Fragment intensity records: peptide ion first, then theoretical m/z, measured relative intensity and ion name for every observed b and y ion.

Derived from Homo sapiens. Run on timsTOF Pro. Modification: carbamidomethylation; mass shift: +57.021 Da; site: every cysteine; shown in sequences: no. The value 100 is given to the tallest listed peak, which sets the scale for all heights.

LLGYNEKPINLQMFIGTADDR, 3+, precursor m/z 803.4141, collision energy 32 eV
290.15, 30 y2; 405.17, 29 y3; 447.26, 15 b4
476.21, 19 y4; 561.30, 15 b5; 571.81, 31 b10^2+
577.26, 25 y5; 577.27, 21 y10^2+; 628.36, 32 b11^2+
633.81, 20 y11^2+; 634.28, 100 y6; 690.35, 17 b6
692.39, 31 b12^2+; 747.36, 42 y7; 747.37, 34 y13^2+
757.91, 25 b13^2+; 795.90, 36 y14^2+; 818.44, 17 b7
831.44, 16 b14^2+; 859.95, 27 y15^2+; 887.98, 21 b15^2+
894.43, 36 y8; 916.49, 26 b16^2+; 924.47, 20 y16^2+
981.49, 19 y17^2+; 1025.47, 15 y9; 1060.05, 26 b19^2+
1063.02, 20 y18^2+; 1091.53, 29 y19^2+; 1117.56, 47 b20^2+
1153.53, 27 y10; 1255.70, 14 b11; 1514.80, 16 b13

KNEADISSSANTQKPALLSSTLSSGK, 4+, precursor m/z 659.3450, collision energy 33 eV
291.17, 100 y3; 378.20, 66 y4; 379.69, 8 b7^2+
443.22, 43 b4; 491.28, 42 y5; 558.25, 8 b5
559.26, 52 b11^2+; 580.83, 80 y12^2+; 592.33, 60 y6
644.88, 64 y13^2+; 671.34, 88 b6; 679.36, 67 y7
758.37, 68 b7; 766.39, 77 y8; 816.45, 8 y16^2+
821.91, 65 b16^2+; 851.97, 90 y17^2+; 878.45, 71 b17^2+
879.48, 25 y9; 895.49, 58 y18^2+; 932.43, 77 b9
934.99, 58 b18^2+; 1003.47, 38 b10; 1117.51, 9 b11
1346.62, 35 b13

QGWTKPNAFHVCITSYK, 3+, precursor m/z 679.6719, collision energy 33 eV
397.21, 67 y3; 473.21, 59 b4; 498.26, 53 y4
504.25, 89 y8^2+; 584.29, 29 b10^2+; 601.31, 38 b5
611.34, 46 y5; 613.31, 57 y10^2+; 633.82, 71 b11^2+
670.33, 81 y11^2+; 698.36, 40 b6; 718.85, 59 y12^2+
771.37, 73 y6; 782.90, 53 y13^2+; 833.42, 54 y14^2+
864.42, 43 b15^2+; 870.44, 8 y7; 883.44, 35 b8
926.46, 60 y15^2+; 954.97, 100 y16^2+; 1007.50, 25 y8
1154.57, 46 y9; 1225.60, 33 y10; 1436.70, 8 y12

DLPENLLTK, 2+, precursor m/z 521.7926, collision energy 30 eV
229.12, 26 b2; 248.16, 19 y2; 361.24, 30 y3
455.21, 31 b4; 474.33, 11 y4; 569.26, 5 b5
588.37, 29 y5; 717.41, 36 y6; 814.47, 100 y7